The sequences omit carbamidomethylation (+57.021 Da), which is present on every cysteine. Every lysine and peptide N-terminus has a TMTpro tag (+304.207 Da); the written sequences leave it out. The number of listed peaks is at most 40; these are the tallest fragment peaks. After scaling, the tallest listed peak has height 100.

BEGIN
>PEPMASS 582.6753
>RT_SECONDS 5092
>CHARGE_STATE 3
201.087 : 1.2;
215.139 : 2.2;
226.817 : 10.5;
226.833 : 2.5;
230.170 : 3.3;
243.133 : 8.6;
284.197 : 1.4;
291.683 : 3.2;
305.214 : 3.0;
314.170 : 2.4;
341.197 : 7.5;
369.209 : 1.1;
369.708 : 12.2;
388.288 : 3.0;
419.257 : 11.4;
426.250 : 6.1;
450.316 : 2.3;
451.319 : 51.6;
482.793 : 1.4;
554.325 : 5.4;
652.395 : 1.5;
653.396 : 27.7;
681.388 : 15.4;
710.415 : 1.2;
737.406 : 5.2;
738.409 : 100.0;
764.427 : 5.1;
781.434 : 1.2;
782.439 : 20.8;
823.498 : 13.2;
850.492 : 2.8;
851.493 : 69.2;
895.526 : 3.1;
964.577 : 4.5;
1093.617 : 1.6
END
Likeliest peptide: NYVGLIEAMK
Est. probability: 0.99
Close rivals: none
Modified residues: only the fixed ones; Formula: C67[13C]14H134N14[15N]4O21S; Theoretical neutral mass: 1745.0043 Da; Mass error: -0.1 ppm; Matched intensity: 85%; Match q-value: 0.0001; Precursor neutral mass: 1745.004 Da; Stretches of unproven order: Y2-V3
Fragment ions:
ion	m/z
internal-EA	201.087
internal-IE-CO	215.139
internal-IE	243.133
internal-GLI	284.197
y2 2+	291.683
whole tag	305.214
internal-IEA	314.170
b1	419.257
y1	451.319
a2	554.325
y3	653.396
b3	681.388
a4	710.415
b4	738.409
y4-H2O	764.427
y4	782.439
a5	823.498
b5	851.493
y5	895.526
b6	964.577
b7	1093.617

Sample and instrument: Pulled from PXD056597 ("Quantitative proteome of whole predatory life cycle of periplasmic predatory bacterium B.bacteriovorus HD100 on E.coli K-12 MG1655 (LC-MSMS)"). The sample was sourced from Bdellovibrio bacteriovorus HD100. Experimental condition: strain: HD100 and K-12 MG1655; material: cell pellet; genotype: wild type; medium: Ca/HEPES buffer. The proteins underwent trypsin digestion. Instrument of acquisition: Orbitrap Fusion Lumos.